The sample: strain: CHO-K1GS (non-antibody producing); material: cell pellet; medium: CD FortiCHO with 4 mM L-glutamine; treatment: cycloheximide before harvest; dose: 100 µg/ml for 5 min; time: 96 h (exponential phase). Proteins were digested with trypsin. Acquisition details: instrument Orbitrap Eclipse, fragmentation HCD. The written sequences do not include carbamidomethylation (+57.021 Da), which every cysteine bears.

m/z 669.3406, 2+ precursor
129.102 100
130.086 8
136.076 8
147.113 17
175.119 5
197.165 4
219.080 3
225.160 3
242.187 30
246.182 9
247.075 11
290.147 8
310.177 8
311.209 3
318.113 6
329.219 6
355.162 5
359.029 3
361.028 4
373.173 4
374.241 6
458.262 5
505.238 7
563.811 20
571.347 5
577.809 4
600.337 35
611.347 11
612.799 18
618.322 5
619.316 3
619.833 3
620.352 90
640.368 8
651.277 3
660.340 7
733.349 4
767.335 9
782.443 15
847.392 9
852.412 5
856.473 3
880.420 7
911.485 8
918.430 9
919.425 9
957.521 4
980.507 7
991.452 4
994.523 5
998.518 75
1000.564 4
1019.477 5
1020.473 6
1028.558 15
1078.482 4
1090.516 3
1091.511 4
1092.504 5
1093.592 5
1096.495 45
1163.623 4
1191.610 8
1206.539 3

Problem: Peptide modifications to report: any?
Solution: Yes, it has phosphorylation on S6.

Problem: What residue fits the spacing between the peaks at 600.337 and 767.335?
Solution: That is a gap of 166.998, so it matches serine (S) with phosphorylation (residue mass 166.998).

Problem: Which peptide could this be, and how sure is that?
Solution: LKSELS[Phospho]PEQVK
Certainty: high

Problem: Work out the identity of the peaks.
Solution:
ion	m/z
y1-H2O	129.102
y1-NH3	130.086
y1	147.113
b2-NH3	225.160
b2	242.187
y2	246.182
b3-H2O	311.209
b3	329.219
int PEQ	355.162
y3	374.241
b4	458.262
y8++	505.238
y10-H3PO4++	563.811
b5	571.347
y5	600.337
y10++	612.799
precursor-H3PO4++	620.352
b6-H3PO4	640.368
precursor-H2O++	660.340
y6	767.335
y7-H3PO4	782.443
y7	880.420
y8-H3PO4	911.485
y8-H2O	991.452
b9-H3PO4	994.523
y9-H3PO4	998.518
y9-H2O	1078.482
b9	1092.504
b10-H3PO4	1093.592
y9	1096.495